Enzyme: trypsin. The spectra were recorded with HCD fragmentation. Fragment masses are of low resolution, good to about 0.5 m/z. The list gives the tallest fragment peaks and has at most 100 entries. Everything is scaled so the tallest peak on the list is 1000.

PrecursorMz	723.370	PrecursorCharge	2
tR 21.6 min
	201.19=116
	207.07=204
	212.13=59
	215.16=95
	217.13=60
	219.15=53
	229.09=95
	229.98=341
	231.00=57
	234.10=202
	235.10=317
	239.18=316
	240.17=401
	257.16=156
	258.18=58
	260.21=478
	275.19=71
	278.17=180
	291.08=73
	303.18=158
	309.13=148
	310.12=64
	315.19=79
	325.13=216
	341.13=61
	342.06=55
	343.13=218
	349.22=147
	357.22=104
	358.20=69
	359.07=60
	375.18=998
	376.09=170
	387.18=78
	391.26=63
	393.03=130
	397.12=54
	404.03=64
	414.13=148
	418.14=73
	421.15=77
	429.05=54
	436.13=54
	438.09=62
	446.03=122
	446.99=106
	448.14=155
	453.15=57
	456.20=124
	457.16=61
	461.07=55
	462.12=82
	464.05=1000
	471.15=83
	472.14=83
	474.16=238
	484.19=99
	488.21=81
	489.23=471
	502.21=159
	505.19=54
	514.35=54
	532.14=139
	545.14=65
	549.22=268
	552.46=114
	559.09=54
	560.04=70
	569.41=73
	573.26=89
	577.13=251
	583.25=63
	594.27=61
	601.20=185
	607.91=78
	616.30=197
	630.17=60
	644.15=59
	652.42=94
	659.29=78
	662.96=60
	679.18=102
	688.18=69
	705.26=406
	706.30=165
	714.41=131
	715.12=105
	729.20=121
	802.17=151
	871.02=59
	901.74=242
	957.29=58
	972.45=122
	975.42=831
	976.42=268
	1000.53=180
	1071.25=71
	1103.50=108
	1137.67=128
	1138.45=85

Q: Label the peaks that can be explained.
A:
  278.17 y2
  375.18 y3
  474.16 y4
  975.42 y9
  488.21 y9^2
  1103.50 y10
  552.46 y10^2
  616.30 y11^2
  215.16 b2
  343.13 b3
  471.15 b4
  972.45 b9
  260.21 y2-H2O
  357.22 y3-H2O
  456.20 y4-H2O
  325.13 b3-H2O
  315.19 a3
  376.09 y3 M+1
  976.42 y9 M+1

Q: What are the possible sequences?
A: LTQKPSSDDVPMK, 0.99

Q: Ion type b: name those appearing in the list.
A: b2, b3, b4 and b9.

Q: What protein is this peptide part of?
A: Polyketide synthase PksN (pksN, O31782), residues 3921 to 3933.

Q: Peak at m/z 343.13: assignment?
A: For m/z 343.13, the assignment is b3: the first 3 residues (LTQ), charge 1+.

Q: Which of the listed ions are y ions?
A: y2, y3, y4, y9, y10 and y11.